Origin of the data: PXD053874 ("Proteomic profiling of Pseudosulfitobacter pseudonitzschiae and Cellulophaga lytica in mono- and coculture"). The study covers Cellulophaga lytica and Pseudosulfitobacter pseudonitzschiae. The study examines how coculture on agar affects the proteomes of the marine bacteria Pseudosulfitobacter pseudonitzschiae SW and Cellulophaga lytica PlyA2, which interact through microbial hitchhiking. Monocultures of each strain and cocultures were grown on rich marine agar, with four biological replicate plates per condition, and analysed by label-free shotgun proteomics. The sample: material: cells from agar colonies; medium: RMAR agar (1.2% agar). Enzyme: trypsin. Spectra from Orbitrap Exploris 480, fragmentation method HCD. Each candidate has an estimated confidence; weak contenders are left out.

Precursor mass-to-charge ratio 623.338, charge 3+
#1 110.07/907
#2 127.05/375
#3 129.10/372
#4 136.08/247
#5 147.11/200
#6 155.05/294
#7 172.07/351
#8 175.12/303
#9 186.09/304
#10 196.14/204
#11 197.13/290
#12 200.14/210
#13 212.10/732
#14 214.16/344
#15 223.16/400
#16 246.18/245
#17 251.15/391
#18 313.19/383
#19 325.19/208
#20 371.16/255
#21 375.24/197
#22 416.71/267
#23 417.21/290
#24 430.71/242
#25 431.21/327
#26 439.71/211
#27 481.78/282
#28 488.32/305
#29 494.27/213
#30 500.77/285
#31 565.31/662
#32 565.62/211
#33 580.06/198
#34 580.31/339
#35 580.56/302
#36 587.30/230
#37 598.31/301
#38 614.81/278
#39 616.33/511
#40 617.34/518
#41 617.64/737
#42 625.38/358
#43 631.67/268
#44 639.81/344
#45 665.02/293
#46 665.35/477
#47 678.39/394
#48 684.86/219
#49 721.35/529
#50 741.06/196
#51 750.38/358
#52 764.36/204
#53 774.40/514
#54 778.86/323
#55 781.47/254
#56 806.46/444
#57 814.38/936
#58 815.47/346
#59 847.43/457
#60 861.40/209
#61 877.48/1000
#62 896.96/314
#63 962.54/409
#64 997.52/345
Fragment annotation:
  175.12 y1 +R
  494.27 y4 +YVG
  565.31 y5 +A
  678.39 y6 +I
  806.46 y7 +Q
  877.48 y8 +A
  313.19 b3 +QLA
  439.71 b8²⁺
  847.43 b16²⁺
  861.40 b8-NH3
  430.71 b8-H2O²⁺
  431.21 b8-NH3²⁺
  587.30 b11-NH3²⁺
  214.16 a2
  617.34 prec-H2O³⁺
  110.07 immonium H
  136.08 immonium Y
Best hit: QLAHYAGHIAQIAYVGR
How sure: 99%
Not ruled out: none found
PTMs: none
Bond coverage: 8 of 16
From protein: DinB-like domain-containing protein (Celly_0191, F0RGK1)
Measured neutral mass: 1866.992 Da
Order not shown by the fragments: Q1-A3, H4-H8, Y14-G16